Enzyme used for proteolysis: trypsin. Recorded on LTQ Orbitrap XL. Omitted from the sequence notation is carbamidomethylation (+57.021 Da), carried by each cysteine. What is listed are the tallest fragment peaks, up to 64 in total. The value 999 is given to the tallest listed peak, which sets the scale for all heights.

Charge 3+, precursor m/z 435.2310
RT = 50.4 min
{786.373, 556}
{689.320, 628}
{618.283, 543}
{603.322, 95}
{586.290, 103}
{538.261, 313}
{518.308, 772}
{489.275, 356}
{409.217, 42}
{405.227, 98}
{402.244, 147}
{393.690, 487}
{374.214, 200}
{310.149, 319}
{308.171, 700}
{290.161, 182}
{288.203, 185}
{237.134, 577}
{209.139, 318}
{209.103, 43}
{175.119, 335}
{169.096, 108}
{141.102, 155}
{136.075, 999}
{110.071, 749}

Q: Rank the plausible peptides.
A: HVAPLPAEDQAR
Probability: 99%

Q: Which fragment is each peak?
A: [(110.07, "immonium H"), (141.10, "internal-AP-28"), (169.10, "internal-AP"), (175.12, "y1"), (209.14, "a2"), (237.13, "b2"), (290.16, "b3-18"), (308.17, "b3"), (374.21, "y3"), (393.69, "y7^2"), (405.23, "b4"), (518.31, "b5"), (618.28, "y5"), (689.32, "y6"), (786.37, "y7")]

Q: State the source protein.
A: 23S rRNA (uracil(1939)-C(5))-methyltransferase RlmD (rlmD, Q88MB9), residues 225 to 236.

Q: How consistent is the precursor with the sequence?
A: The error is +2.4 ppm relative to the theoretical m/z of 435.2300.